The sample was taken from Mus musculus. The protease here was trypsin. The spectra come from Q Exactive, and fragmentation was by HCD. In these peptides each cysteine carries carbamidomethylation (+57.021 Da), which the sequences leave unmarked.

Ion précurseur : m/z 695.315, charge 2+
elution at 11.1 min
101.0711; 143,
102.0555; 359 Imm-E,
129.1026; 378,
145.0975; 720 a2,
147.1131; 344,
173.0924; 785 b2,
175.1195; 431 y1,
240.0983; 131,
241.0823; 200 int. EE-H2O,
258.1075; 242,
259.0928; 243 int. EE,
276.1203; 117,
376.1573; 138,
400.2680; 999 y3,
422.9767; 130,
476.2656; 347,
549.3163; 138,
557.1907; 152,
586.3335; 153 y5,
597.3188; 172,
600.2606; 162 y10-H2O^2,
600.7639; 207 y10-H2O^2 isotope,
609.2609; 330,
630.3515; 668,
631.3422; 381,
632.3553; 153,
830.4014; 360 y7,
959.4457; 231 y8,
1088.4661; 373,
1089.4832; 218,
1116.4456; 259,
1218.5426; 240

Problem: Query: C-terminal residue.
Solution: R, arginine.

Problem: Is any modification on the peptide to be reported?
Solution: No modification to report.

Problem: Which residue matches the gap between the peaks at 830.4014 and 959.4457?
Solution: The observed gap, 129.0443, agrees with the residue mass of glutamate (E), 129.0426.

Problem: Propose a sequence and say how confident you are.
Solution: TAEEEDEADPKR (confidence 0.99)

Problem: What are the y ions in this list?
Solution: y1, y3, y5, y7 and y8.

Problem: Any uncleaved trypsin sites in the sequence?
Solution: The count is 1, after K11.

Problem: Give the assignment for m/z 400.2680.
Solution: Peak m/z 400.2680 -> y3: the last 3 residues (PKR), charge 1+.